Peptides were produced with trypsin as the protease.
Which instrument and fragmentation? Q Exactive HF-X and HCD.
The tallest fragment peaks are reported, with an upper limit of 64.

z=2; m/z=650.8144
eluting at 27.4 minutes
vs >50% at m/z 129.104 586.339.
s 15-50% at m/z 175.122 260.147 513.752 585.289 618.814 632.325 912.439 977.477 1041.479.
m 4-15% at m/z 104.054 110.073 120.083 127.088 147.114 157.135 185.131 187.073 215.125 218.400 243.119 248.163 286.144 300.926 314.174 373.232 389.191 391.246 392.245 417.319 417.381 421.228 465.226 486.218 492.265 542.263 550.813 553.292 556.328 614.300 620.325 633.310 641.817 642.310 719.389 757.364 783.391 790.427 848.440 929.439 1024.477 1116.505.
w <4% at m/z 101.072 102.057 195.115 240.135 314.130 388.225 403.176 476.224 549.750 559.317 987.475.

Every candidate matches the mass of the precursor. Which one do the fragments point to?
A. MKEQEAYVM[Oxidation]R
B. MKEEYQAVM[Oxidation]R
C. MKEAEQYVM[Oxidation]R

Answer B: MKEEYQAVM[Oxidation]R. b and y ion matches: 7 for A, 10 for B and 7 for C.

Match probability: 0.99
Labelled peaks: imm Q at 101.072 | imm E at 102.057 | imm M at 104.054 | y1+ at 175.122 | b2-NH3+ at 243.119 | b2+ at 260.147 | b3+ at 389.191 | y3+ at 421.228 | y4+ at 492.265 | y9-CH4SO++ at 553.292 | y5-CH4SO+ at 556.328 | y9++ at 585.289 | precursor-CH4SO++ at 618.814 | y5+ at 620.325 | precursor-H2O++ at 641.817 | precursor-NH3++ at 642.310 | y6-CH4SO+ at 719.389 | y6+ at 783.391 | y7-CH4SO+ at 848.440 | y7+ at 912.439 | y8-CH4SO+ at 977.477 | y8+ at 1041.479